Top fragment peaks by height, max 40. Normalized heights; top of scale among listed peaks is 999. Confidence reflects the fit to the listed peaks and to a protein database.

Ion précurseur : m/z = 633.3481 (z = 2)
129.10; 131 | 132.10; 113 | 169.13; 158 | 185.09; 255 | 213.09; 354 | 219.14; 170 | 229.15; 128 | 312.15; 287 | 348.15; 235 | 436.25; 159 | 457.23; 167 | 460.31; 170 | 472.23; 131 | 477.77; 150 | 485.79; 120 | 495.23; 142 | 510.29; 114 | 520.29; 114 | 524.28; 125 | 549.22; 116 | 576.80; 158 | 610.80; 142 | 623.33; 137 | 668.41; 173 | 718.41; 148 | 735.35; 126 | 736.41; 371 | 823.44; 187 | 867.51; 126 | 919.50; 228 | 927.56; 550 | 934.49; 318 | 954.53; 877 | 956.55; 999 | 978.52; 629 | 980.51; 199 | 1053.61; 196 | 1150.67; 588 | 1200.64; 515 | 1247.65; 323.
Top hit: DPVSAQHAKLSL
Match confidence: almost certain
Modifications: none; Explained intensity: 36%; Bond coverage: 9 of 11; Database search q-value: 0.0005; Measured neutral mass: 1264.682 Da
Assignments: 132.10 -> y1, 219.14 -> y2, 460.31 -> y4, 668.41 -> y6, 867.51 -> y8, 954.53 -> y9, 477.77 -> y9(2+), 1053.61 -> y10, 1150.67 -> y11, 213.09 -> b2, 312.15 -> b3, 735.35 -> b7, 524.28 -> b10(2+), 185.09 -> a2

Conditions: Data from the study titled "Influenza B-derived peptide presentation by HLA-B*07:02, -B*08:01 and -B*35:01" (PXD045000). The sample comes from Homo sapiens. The sample: strain: C1R.B*07:02; material: B-lymphoblastoid cells; genotype: transfected with HLA-B*07:02; treatment: uninfected; extract: HLA class I peptides immunopurified with W6/32 antibody; fraction: pool 5. Was there a digestion step? No, the peptides were measured without protease treatment. Run on Q Exactive.